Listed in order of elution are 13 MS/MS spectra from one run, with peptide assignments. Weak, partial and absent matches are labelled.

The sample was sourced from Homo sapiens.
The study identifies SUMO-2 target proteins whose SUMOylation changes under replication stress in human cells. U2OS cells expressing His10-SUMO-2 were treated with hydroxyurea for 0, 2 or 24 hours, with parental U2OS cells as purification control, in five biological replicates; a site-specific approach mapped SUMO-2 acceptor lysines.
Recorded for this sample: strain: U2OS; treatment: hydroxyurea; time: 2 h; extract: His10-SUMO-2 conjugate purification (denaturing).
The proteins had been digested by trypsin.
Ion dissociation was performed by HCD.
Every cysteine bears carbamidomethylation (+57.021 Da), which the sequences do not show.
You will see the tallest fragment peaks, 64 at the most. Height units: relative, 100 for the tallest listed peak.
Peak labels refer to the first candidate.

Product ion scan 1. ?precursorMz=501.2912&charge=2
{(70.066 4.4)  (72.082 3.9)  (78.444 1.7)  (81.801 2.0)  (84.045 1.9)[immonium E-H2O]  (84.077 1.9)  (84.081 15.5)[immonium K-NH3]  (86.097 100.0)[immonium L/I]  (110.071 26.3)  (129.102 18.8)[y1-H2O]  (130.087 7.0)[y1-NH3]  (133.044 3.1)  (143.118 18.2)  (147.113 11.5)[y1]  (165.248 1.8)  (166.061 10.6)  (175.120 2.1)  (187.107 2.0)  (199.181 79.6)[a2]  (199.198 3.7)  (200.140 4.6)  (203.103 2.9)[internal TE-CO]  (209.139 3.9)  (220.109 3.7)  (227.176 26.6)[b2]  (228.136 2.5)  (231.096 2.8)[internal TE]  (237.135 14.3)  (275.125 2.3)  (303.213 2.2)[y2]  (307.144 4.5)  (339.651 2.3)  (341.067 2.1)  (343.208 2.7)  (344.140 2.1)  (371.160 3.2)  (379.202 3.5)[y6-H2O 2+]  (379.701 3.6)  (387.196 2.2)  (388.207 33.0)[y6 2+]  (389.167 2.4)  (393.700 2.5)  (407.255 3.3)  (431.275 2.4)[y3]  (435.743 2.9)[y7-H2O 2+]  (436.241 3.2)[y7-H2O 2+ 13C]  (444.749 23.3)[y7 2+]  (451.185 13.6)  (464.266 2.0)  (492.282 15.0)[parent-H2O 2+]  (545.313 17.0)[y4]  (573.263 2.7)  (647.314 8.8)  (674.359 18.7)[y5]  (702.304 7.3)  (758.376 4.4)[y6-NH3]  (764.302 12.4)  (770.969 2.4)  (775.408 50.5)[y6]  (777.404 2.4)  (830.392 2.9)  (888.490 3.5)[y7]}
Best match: LLTENQRK
Estimated confidence: almost certain
Cleavages seen: 7 of 7; Protein: Probable helicase senataxin (SETX, Q7Z333); Protein's organism: Homo sapiens

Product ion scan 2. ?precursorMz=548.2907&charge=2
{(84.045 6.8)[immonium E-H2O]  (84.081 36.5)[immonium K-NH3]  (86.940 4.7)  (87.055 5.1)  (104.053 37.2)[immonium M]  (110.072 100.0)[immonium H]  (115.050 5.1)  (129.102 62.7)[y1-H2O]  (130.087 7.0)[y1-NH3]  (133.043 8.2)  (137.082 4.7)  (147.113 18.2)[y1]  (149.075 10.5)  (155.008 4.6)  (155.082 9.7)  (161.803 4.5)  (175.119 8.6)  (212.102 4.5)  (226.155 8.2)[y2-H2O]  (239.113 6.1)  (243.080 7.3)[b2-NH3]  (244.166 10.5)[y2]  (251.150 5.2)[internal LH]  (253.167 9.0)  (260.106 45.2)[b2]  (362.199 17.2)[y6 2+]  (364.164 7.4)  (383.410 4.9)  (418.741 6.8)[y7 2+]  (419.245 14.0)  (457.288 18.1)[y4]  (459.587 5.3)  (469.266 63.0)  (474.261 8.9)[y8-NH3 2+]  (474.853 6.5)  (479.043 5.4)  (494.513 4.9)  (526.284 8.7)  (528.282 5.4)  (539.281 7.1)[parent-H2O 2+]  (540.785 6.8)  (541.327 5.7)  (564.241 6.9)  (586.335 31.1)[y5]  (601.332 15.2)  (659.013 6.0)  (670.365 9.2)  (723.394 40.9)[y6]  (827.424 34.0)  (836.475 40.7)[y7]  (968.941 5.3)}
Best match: MQLHEGRPK
Estimated confidence: almost certain
Cleavages seen: 6 of 8; Protein: Chromodomain-helicase-DNA-binding protein 9 (CHD9, Q3L8U1); Protein's organism: Homo sapiens

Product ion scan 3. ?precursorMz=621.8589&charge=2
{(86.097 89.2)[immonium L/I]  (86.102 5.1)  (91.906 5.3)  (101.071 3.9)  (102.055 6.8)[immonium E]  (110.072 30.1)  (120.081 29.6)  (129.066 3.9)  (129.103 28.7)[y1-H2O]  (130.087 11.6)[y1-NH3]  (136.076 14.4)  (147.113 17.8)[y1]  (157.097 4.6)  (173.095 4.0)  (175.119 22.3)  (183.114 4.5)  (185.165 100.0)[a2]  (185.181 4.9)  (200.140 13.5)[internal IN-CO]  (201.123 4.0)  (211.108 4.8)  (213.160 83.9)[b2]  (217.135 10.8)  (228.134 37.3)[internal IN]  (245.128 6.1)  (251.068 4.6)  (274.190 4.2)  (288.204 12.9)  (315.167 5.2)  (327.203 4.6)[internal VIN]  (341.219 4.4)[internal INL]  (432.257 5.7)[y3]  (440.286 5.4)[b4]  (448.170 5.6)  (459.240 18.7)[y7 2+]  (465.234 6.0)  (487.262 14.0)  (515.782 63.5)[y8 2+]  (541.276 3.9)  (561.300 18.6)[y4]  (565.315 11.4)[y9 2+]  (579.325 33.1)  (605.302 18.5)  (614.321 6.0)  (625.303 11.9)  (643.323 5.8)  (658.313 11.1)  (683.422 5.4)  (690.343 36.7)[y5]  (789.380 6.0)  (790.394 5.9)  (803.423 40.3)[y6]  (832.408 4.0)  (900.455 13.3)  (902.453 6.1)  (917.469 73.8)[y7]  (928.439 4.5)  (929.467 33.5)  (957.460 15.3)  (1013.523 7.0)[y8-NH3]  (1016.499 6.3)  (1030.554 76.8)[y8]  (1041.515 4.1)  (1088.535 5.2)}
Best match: LVINLEEREK
Estimated confidence: almost certain
Cleavages seen: 8 of 9; Protein: Polycomb group RING finger protein 6 (PCGF6, Q9BYE7); Protein's organism: Homo sapiens

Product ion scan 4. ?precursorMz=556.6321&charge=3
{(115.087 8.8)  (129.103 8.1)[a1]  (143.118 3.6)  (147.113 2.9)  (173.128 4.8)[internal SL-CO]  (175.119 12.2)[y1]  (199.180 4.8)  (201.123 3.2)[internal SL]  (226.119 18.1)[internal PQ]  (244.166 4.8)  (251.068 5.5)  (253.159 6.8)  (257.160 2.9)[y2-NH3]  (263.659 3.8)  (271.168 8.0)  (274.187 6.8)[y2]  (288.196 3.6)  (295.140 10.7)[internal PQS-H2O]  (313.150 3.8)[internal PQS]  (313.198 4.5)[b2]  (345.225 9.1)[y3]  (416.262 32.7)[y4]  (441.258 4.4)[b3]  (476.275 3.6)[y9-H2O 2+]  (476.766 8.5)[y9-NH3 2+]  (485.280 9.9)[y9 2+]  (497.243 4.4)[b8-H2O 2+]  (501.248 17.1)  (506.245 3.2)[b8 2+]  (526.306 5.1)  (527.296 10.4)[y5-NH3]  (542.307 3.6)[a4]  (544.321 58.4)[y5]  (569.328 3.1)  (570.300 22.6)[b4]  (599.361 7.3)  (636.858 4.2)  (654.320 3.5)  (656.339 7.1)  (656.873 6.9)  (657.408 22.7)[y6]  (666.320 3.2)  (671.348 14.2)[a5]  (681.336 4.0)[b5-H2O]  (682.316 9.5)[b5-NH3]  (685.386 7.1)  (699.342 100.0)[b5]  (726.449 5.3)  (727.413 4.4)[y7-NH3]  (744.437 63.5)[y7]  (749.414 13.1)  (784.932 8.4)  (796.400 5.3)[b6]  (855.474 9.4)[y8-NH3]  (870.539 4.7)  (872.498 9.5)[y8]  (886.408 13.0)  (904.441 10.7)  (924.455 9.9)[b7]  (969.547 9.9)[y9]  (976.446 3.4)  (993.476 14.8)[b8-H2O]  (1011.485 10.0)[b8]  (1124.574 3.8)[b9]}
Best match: [Carbamyl]-LRQEEPQSLQAAVR
Estimated confidence: almost certain
Cleavages seen: 12 of 13; Protein: Protein PML (PML, P29590); Protein's organism: Homo sapiens

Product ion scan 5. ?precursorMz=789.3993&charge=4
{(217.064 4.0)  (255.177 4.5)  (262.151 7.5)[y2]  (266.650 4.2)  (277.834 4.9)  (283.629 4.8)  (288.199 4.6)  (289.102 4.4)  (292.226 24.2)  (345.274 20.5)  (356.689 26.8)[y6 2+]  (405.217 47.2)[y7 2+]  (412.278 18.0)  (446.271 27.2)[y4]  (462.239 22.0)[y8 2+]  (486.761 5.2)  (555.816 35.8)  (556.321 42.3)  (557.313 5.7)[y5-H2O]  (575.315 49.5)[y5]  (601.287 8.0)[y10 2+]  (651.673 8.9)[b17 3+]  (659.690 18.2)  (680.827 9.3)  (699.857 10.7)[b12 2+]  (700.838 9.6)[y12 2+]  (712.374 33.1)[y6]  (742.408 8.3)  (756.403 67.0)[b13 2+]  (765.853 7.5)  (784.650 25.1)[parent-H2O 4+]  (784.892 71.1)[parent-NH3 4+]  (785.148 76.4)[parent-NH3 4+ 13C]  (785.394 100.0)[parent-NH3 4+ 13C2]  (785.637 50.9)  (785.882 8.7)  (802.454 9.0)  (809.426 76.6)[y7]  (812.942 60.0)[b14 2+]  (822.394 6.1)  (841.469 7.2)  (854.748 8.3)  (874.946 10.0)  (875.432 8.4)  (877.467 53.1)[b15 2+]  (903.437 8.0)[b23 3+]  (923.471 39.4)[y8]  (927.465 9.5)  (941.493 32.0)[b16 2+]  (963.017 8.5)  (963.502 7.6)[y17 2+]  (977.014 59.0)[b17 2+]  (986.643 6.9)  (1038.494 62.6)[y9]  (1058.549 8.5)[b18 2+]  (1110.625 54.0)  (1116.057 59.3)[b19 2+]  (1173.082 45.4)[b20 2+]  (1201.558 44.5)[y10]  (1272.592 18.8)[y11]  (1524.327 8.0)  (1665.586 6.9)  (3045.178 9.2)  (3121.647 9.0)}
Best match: SRLNQSQREELGLIEQAYDNPHEALSR at M+1
Estimated confidence: highly likely
Cleavages seen: 14 of 26; Protein: Pre-mRNA-processing-splicing factor 8 (PRPF8, Q6P2Q9); Protein's organism: Homo sapiens

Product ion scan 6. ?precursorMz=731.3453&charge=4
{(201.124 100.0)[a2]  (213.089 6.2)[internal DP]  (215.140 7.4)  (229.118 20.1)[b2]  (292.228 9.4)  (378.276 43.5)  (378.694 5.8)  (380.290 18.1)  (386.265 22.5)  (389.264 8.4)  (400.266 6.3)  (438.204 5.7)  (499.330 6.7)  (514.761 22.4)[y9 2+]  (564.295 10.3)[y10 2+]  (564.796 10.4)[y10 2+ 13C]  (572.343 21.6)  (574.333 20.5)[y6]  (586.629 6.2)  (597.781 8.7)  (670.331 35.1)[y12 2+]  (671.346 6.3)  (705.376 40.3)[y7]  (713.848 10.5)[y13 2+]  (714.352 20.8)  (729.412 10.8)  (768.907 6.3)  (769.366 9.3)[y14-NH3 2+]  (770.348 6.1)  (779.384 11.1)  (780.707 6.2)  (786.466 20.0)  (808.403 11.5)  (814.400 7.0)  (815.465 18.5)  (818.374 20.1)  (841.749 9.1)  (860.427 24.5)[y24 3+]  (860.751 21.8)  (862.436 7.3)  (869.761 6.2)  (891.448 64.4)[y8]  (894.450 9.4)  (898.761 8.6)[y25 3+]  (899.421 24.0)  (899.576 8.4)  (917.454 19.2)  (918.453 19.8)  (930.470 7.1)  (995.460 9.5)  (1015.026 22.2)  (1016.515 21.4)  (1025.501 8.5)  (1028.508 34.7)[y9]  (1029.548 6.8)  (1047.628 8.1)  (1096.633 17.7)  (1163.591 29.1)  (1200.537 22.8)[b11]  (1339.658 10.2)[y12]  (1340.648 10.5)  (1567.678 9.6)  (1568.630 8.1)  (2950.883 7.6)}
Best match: DLDGTSWRDPGPAQSPDVHWMGTGALR
Estimated confidence: highly likely
Cleavages seen: 10 of 26; Protein: Zinc finger protein 445 (ZNF445, P59923); Protein's organism: Homo sapiens

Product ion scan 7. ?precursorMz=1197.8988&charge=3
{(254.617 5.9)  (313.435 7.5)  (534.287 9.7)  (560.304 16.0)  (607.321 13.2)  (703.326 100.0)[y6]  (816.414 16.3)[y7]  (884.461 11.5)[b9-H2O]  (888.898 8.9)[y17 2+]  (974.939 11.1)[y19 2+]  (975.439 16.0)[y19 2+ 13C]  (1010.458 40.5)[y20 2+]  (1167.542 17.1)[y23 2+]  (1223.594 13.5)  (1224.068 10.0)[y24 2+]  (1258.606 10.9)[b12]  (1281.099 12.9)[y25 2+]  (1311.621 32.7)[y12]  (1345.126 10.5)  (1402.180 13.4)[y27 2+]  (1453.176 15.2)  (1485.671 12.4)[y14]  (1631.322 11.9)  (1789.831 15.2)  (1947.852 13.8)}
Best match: SVGSTQQTLENISNIAGN[Deamidated]GSFSSPSSSHLPSENEK
Estimated confidence: highly likely
Cleavages seen: 11 of 34; Protein: Nuclear factor of activated T-cells 5 (NFAT5, O94916); Protein's organism: Homo sapiens

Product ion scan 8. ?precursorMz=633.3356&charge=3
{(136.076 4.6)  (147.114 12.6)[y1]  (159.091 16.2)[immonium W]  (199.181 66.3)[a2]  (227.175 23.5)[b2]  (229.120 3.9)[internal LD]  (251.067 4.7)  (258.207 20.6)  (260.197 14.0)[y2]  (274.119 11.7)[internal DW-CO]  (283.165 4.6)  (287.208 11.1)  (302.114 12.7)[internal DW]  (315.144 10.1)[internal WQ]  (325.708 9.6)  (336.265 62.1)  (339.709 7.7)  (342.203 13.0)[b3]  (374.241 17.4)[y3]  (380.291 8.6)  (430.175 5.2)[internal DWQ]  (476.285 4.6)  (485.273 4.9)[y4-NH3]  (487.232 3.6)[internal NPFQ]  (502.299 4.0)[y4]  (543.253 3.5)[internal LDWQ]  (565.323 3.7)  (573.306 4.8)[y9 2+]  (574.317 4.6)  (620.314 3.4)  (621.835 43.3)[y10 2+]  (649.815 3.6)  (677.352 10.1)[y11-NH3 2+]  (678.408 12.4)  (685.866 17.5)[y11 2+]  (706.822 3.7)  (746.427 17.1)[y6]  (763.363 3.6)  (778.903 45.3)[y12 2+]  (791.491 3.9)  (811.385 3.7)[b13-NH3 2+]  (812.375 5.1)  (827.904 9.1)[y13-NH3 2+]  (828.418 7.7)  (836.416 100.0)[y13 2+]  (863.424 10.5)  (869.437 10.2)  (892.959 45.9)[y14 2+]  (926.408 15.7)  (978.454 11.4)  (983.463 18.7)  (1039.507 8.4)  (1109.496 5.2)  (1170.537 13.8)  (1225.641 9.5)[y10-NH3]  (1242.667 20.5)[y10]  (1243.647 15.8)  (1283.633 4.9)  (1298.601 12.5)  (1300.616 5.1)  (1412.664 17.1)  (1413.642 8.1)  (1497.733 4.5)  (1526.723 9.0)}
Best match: ILDWQPRENPFQNLK
Estimated confidence: almost certain
Cleavages seen: 11 of 14; Protein: TP53-binding protein 1 (TP53BP1, Q12888); Protein's organism: Homo sapiens

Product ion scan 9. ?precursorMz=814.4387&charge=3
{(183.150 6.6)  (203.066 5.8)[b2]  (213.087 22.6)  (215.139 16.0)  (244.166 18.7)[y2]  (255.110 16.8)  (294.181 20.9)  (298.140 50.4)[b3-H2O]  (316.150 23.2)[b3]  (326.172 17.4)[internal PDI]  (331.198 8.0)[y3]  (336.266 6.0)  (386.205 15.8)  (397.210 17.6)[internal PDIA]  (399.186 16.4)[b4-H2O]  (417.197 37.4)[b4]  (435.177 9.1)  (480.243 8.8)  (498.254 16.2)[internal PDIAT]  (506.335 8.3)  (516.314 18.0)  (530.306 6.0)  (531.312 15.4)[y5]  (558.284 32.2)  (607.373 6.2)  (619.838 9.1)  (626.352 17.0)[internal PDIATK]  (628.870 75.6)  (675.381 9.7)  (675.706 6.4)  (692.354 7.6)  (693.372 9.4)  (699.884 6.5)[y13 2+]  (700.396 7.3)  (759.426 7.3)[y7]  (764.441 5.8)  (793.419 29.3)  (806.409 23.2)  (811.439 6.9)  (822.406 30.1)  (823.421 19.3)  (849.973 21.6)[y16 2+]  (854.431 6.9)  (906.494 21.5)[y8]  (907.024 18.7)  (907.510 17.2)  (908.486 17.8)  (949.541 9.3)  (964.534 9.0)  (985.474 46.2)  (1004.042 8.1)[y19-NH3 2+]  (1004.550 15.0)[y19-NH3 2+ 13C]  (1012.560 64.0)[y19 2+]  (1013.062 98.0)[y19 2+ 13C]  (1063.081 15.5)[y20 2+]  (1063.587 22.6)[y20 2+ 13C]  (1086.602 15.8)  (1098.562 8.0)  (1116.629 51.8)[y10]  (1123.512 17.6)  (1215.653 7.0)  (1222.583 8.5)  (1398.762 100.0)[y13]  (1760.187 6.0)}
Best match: DSITPDIATKPGQPLFLDSISPK at M+1
Estimated confidence: highly likely
Cleavages seen: 11 of 22; Protein: Zinc finger protein 800 (ZNF800, Q2TB10); Protein's organism: Homo sapiens

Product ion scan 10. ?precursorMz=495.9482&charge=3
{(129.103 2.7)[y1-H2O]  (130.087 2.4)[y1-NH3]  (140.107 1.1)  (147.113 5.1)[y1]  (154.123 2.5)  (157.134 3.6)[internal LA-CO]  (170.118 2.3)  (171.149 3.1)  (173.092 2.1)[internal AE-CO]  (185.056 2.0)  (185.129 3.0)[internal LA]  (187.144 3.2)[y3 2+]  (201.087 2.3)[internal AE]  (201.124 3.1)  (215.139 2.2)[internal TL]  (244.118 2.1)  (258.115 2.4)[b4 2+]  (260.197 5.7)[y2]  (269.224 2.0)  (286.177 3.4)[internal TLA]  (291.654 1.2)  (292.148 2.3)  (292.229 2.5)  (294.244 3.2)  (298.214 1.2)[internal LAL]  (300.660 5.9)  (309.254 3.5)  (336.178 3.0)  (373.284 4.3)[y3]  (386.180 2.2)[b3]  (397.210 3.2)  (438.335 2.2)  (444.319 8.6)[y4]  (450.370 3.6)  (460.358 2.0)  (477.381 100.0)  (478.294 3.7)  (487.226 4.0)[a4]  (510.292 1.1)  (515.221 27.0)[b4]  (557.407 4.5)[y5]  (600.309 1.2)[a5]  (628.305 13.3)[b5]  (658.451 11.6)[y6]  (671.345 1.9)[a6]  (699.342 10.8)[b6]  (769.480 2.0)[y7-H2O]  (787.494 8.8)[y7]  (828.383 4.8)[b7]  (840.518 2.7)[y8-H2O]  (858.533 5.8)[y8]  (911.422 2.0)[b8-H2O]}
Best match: N[Deamidated]RNELAETLALLK
Estimated confidence: more likely than not
Not ruled out: NRN[Deamidated]ELAETLALLK [less likely]
The fragments leave the site open.
Protein: Remodeling and spacing factor 1 (RSF1, Q96T23); Protein's organism: Homo sapiens

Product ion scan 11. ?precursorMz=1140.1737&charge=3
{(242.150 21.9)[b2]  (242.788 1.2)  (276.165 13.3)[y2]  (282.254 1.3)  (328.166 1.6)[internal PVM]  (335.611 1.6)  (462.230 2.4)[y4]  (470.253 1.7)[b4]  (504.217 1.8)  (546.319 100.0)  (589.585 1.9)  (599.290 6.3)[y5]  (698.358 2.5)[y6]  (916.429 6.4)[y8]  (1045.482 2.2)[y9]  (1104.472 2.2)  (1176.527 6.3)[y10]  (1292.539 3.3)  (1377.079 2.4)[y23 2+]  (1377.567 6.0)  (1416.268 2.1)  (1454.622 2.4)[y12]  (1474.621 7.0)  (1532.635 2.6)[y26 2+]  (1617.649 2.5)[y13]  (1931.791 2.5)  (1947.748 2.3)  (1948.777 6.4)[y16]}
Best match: LQIDPVMAETLQMSQ[Deamidated]DYYDMESMVHADTR
Estimated confidence: more likely than not
Not ruled out: LQIDPVMAETLQ[Deamidated]MSQDYYDMESMVHADTR [less likely]; LQIDPVMAETLQMSQDYYDMESMVHADTR at M+1 [less likely]
Protein: Zinc finger CCCH domain-containing protein 14 (ZC3H14, Q6PJT7); Protein's organism: Homo sapiens

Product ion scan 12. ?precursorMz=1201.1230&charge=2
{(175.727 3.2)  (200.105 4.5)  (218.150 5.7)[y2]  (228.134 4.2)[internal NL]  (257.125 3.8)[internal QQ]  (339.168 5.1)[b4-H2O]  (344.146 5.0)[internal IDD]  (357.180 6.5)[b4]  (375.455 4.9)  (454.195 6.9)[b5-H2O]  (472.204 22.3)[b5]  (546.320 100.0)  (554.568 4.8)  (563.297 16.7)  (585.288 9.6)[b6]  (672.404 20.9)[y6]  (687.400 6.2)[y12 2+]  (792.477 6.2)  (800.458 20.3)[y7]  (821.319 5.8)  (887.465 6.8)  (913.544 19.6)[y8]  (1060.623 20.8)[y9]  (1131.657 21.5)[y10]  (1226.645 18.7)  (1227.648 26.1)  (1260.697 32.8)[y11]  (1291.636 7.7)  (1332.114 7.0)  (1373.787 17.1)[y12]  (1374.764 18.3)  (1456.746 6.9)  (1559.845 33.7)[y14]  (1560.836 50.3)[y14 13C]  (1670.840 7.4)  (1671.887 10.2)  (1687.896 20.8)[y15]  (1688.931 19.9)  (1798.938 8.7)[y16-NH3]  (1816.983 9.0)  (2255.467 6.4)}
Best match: GAIDDLQQGELEAFIQNLNLAK at M+1
Estimated confidence: highly likely
Cleavages seen: 13 of 21; Protein: CCAAT/enhancer-binding protein zeta (CEBPZ, Q03701); Protein's organism: Homo sapiens

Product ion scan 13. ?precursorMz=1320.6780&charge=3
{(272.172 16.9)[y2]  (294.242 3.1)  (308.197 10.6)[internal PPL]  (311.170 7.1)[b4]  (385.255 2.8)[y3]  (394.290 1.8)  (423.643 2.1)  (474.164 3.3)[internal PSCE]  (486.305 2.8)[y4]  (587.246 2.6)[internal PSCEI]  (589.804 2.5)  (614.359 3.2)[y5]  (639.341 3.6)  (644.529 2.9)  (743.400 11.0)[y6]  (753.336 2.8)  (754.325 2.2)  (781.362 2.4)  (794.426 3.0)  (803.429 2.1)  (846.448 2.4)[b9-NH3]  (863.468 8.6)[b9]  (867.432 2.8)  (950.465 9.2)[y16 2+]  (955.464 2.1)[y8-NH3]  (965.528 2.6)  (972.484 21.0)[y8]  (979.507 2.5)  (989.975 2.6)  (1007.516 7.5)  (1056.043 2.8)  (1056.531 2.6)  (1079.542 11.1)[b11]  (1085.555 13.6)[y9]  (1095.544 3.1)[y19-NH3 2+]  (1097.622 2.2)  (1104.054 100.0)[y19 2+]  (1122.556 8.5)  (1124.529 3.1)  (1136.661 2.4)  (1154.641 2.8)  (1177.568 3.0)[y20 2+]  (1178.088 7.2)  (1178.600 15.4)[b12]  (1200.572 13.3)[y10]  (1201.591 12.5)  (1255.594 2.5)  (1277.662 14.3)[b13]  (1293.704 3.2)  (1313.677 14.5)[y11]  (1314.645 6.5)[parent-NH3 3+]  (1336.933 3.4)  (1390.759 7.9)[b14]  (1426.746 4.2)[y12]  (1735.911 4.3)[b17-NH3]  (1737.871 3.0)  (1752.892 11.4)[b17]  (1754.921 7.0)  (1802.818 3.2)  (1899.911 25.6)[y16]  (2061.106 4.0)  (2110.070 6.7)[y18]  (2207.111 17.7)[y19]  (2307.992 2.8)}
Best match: GPVGNEPLVTDVVLQSFPPLPSCEILDINDEQTLPR at M+1
Estimated confidence: highly likely
Cleavages seen: 20 of 35; Protein: Kinesin-like protein KIF23 (KIF23, Q02241); Protein's organism: Homo sapiens